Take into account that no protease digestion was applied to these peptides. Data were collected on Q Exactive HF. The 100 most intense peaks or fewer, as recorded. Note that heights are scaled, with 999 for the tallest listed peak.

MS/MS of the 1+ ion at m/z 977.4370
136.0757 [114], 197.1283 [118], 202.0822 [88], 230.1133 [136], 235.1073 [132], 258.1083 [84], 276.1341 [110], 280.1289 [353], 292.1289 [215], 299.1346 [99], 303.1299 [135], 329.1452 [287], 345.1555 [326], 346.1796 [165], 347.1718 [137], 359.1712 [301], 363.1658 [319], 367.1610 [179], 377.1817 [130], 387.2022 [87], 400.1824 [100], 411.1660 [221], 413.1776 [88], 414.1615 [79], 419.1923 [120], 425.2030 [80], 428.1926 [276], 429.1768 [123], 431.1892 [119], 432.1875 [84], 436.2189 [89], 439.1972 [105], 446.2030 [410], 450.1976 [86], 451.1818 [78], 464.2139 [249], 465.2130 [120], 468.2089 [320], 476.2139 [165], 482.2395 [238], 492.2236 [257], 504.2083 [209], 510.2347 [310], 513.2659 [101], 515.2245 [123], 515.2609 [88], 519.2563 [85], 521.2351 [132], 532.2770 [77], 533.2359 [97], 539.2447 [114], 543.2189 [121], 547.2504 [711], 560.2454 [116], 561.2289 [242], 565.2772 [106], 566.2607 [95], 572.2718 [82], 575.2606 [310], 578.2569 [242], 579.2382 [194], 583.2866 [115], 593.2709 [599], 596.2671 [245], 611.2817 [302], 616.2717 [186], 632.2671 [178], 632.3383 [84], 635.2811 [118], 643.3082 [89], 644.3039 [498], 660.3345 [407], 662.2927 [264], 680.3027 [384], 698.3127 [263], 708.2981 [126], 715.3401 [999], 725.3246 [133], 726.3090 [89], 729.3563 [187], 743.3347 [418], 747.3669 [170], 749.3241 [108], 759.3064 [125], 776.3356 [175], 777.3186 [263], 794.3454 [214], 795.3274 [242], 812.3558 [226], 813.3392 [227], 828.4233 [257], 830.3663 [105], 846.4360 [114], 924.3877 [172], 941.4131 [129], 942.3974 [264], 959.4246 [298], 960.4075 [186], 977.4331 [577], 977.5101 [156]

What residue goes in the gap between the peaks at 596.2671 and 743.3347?
The residue matching the gap of 147.0676 is phenylalanine (F), residue mass 147.0684.

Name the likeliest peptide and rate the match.
1. FSFGATSNF [almost certain]

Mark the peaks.
230.1133: int. GAT, 235.1073: b2, 276.1341: int. FGA, 280.1289: y2, 292.1289: int. SFG, 303.1299: int. TSN, 363.1658: int. SFGA, 367.1610: y3, 377.1817: int. FGAT, 439.1972: b4, 450.1976: y4-H2O, 451.1818: y4-NH3, 468.2089: y4, 482.2395: a5, 492.2236: b5-H2O, 510.2347: b5, 521.2351: y5-H2O, 539.2447: y5, 578.2569: y6-H2O, 579.2382: y6-NH3, 583.2866: a6, 593.2709: b6-H2O, 596.2671: y6, 611.2817: b6, 680.3027: b7-H2O, 698.3127: b7, 725.3246: y7-H2O, 726.3090: y7-NH3, 743.3347: y7, 794.3454: b8-H2O, 795.3274: b8-NH3, 812.3558: b8, 813.3392: y8-NH3, 830.3663: y8, 959.4246: precursor-H2O, 960.4075: precursor-NH3, 977.4331: precursor

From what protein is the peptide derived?
Dedicator of cytokinesis protein 8 (DOCK8, Q8NF50, Homo sapiens), residues 1536 to 1544.

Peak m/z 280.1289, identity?
m/z 280.1289 corresponds to y2, i.e. the last 2 residues (NF), charge 1+.